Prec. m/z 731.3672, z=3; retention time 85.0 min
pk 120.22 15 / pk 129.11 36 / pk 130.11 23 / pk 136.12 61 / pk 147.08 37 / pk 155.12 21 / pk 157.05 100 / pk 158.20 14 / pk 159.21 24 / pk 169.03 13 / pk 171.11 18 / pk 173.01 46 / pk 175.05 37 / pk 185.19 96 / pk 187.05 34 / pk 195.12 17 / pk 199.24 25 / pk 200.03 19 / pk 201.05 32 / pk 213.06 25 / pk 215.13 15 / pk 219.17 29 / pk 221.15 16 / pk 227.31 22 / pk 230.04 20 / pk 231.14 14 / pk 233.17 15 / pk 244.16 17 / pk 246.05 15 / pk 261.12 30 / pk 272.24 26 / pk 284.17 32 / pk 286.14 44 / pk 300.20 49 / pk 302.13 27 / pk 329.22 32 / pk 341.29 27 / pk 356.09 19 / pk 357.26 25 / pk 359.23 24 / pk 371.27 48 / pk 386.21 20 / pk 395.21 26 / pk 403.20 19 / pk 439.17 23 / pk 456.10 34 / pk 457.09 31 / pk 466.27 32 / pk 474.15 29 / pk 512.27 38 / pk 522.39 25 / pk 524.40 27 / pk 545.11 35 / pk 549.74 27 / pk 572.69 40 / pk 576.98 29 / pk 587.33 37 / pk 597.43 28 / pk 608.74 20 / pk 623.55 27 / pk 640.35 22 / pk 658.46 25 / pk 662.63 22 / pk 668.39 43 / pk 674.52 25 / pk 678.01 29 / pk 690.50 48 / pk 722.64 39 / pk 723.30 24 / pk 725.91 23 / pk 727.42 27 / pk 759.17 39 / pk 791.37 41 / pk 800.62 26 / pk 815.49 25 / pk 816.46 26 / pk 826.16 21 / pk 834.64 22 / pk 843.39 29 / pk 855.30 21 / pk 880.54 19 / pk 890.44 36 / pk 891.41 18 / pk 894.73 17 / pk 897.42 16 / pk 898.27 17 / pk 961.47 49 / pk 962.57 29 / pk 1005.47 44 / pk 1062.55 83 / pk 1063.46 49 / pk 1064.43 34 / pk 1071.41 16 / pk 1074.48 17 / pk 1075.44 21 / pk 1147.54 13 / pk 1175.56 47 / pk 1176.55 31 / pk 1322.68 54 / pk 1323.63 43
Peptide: IADGETALVFLGGEESHAFTK (0.99)
Modified residues: none
Monoisotopic mass: 2191.0797 Da
Error: +0.0 ppm
Share of listed intensity explained: 29%
Bonds covered: 13 of 20
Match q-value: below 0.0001
Measured neutral mass: 2191.080 Da
Stretches of unproven order: I1-A2, E5-T6, L8-V9, G13-E15, S16-H17, F19-T20
What each peak is: b2 at 185.19, y10 at 1062.55, y12 at 1322.68, b3 at 300.20, y10 13C at 1063.46, y6 at 690.50, y11 at 1175.56, y9 at 1005.47, y12 13C at 1323.63, y14^3+ at 512.27, y1 at 147.08, b6 at 587.33, y1-18 at 129.11, y4 at 466.27, y11 13C at 1176.55, a3 at 272.24, y3 at 395.21, b4 at 357.26, b7 at 658.46, b7-18 at 640.35, imm(F) at 120.22

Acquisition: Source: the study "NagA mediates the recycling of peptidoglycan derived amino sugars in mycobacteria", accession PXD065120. Source species: Mycolicibacterium smegmatis. The digest was prepared with trypsin. Mass spectrometer: Orbitrap Fusion. MS2 resolution: low (0.5 m/z tolerance).